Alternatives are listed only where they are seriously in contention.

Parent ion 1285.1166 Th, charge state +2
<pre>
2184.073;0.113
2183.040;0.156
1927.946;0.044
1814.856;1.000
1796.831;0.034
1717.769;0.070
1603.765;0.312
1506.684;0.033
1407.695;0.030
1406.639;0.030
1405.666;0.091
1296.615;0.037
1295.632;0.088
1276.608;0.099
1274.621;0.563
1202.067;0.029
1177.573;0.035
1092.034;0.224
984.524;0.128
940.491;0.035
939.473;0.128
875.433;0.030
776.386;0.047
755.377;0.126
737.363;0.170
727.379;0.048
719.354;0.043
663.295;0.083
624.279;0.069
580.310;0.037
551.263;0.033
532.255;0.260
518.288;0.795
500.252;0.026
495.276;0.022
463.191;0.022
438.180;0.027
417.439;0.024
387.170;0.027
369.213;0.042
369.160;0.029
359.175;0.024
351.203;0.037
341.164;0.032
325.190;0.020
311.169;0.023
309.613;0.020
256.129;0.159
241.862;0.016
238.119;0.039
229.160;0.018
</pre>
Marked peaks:
b3-H2O: 238.119
b3: 256.129
a4: 359.175
b4-H2O: 369.160
internal-PGTL: 369.213
b4: 387.170
y4: 532.255
internal-PGTLPN: 580.310
b7-H2O: 624.279
y5: 663.295
a8: 727.379
b8-H2O: 737.363
b8: 755.377
y6: 776.386
y21^2+: 1092.034
y11: 1177.573
y12: 1274.621
p-NH3^2+: 1276.608
y13: 1405.666
y15: 1603.765
y17-H2O: 1796.831
y17: 1814.856
y18: 1927.946
y21: 2183.040
Possible sequences:
1) PASMPGTLPNPTMPGSSAVLMPMER (confidence 99%)
Modified residues: none
Calculated mass: 2568.2209 Da
Precursor mass error: -0.9 ppm
Backbone bonds with an ion: 11 of 24
Source protein: Cyclic AMP-responsive element-binding protein 5 (CREB5, Q02930)
Species: Homo sapiens
Stretches of unproven order: P1-S3, P5-T7, P9-N10, P11-T12, G15-V19, P22-R25

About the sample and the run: The sample analysed here came from Homo sapiens. The sample: strain: U2OS; treatment: untreated; time: 0 h; extract: His10-SUMO-2 conjugate purification (denaturing). The fragmentation method was HCD.